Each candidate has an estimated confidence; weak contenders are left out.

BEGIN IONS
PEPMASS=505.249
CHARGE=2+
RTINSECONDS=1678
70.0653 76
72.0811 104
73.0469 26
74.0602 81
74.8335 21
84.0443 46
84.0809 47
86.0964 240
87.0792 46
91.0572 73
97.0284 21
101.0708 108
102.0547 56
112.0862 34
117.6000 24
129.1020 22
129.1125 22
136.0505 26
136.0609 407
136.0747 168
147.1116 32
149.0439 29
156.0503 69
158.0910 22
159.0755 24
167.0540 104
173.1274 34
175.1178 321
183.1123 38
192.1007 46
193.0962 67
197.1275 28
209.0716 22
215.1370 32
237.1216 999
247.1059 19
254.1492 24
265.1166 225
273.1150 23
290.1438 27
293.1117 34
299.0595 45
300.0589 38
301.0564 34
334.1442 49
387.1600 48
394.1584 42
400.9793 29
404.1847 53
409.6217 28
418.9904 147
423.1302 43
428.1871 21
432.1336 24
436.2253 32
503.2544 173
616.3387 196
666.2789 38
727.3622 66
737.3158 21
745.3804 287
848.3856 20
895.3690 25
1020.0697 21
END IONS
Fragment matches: [(175.1178, "y1"), (290.1438, "y2"), (404.1847, "y3"), (503.2544, "y4"), (616.3387, "y5"), (745.3804, "y6"), (265.1166, "b2"), (394.1584, "b3"), (158.0910, "y1-NH3"), (273.1150, "y2-NH3"), (387.1600, "y3-NH3"), (727.3622, "y6-H2O"), (247.1059, "b2-H2O"), (74.0602, "a1"), (237.1216, "a2"), (293.1117, "int(YE)"), (72.0811, "imm. V"), (84.0443, "imm. E-H2O"), (86.0964, "imm. L/I"), (102.0547, "imm. E"), (112.0862, "imm. R-NH3"), (129.1125, "imm. R"), (136.0747, "imm. Y")]
Top hit: TYEIVNDR, very strong
Modified residues: none | Formula: C43H68N12O16 | Matched intensity: 61% | Bonds covered: 6 of 7 | Protein's organism: Nitrospira moscoviensis | Neutral mass: 1008.483 Da | Order taken from the database: T1-Y2

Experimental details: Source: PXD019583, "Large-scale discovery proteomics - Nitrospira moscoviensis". Sample origin: Nitrospira moscoviensis. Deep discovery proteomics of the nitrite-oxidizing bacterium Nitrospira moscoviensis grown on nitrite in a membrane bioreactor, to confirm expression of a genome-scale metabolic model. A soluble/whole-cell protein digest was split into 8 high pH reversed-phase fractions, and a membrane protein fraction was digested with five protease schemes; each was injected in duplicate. Proteins were proteolysed with trypsin. Measured on Q Exactive.